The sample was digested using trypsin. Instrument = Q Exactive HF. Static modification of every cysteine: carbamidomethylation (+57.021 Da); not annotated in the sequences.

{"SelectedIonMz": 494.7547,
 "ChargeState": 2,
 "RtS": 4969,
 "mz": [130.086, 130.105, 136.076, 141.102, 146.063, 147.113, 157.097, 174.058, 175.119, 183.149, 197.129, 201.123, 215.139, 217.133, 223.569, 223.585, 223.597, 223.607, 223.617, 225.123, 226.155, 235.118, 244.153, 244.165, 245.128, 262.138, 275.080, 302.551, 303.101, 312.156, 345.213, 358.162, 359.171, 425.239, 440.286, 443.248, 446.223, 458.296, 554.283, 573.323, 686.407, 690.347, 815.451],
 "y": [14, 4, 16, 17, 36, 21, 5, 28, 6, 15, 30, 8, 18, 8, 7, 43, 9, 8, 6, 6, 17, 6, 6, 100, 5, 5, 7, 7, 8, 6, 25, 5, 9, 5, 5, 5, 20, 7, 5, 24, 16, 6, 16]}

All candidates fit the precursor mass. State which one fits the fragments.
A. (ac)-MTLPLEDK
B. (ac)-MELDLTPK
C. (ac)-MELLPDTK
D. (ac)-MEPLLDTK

Answer: B

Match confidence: confident, 99%
Fragment assignments: y_2 = 244.165, a_1 = 146.063, internal-LT-H2O = 197.129, b_1 = 174.058, y_3 = 345.213, y_5 = 573.323, y_1 = 147.113, internal-LT = 215.139, y_2-H2O = 226.155, y_6 = 686.407, y_7 = 815.451, y_1-NH3 = 130.086, b_2 = 303.101, y_4 = 458.296, y_4-H2O = 440.286, internal-ELD = 358.162, internal-LDLT = 443.248